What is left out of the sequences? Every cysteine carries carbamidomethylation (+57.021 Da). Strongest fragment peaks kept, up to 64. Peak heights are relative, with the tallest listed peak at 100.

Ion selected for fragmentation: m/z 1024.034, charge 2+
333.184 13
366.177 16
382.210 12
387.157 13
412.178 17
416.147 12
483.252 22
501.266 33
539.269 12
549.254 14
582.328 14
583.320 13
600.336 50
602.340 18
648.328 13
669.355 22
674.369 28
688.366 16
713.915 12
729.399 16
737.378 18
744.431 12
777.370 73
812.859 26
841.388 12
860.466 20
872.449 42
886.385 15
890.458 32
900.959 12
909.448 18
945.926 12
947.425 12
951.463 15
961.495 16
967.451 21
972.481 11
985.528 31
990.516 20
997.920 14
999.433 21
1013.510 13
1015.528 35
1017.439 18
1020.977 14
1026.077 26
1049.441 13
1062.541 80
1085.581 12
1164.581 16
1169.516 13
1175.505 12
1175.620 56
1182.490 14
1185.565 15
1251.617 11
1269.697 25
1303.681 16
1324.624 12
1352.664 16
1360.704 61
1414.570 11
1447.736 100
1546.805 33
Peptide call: VAATSAVSGQITAIEDSLSAR [99%]
Modified residues: none | Chemical formula: C85H147N25O33 | Calculated monoisotopic mass: 2046.0593 Da | Backbone bonds with an ion: 11 of 20 | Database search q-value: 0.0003 | Residues whose order the peaks leave open: V1-A6, D16-L18, S19-R21
Explained peaks:
  333.184 y3
  483.252 b6-H2O
  501.266 b6
  582.328 b7-H2O
  600.336 b7
  648.328 y6
  669.355 b8-H2O
  777.370 y7
  872.449 b10
  890.458 y8
  961.495 y9
  985.528 b11
  1015.528 precursor-NH3 2+
  1062.541 y10
  1175.620 y11
  1303.681 y12
  1360.704 y13
  1447.736 y14
  1546.805 y15

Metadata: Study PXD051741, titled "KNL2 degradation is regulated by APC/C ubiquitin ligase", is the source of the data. The sample material stems from Arabidopsis thaliana. The sample: extract: IgG bead affinity purification, in-gel tryptic digest. The proteins underwent trypsin digestion. Data acquired on maXis.